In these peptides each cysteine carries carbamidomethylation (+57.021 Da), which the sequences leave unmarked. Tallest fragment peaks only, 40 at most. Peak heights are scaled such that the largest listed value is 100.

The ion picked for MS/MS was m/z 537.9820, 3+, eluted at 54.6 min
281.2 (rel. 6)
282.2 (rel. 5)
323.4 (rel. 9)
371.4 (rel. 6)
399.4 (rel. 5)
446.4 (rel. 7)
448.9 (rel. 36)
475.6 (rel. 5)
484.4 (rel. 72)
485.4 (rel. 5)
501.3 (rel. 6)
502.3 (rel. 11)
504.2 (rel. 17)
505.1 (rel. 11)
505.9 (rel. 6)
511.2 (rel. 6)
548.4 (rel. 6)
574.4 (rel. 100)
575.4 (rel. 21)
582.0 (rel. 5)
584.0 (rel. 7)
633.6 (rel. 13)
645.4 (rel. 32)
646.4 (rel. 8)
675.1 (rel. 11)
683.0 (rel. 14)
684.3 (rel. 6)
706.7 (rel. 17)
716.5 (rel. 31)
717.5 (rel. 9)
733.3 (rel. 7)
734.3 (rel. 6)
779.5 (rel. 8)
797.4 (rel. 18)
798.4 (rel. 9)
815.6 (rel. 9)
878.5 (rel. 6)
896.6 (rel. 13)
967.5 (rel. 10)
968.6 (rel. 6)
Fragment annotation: y4 at 446.4, y6 +GA at 574.4, y7 +A at 645.4, y7++ at 323.4, y8 +A at 716.5, y9 +V at 815.6, y15++ at 706.7, b4 at 371.4, b7 +PES at 684.3, b8 +I at 797.4, b9 +V at 896.6, b9++ at 448.9, b10 +A at 967.5, b10++ at 484.4, b12++ +AG at 548.4, b13++ +A at 584.0, b14++ +V at 633.6, b15++ +V at 683.0, b8-H2O at 779.5, b9-H2O at 878.5, y6 13C at 575.4, y7 13C at 646.4, y8 13C at 717.5, b8 13C at 798.4, b10 13C at 968.6
Sequence: VTIGPESIVAAGAVVTK (0.99)
PTMs: none; Chemical formula: C72H126N18O23; Backbone bonds with an ion: 11 of 16; Taxon: Pseudomonas putida

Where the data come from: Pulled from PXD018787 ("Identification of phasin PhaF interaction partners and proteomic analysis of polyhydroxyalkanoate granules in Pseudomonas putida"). Sample origin: Pseudomonas putida KT2440. The sample: strain: KT2440; material: PHA granules; medium: M63 nitrogen-limited minimal medium with 15 mM sodium octanoate; time: 24 hours; extract: sucrose gradient granule isolation. The digesting enzyme was trypsin. The instrument was LTQ Orbitrap Velos, and the fragmentation method was CID. Fragments were measured at unit resolution, so match them within 0.5 m/z.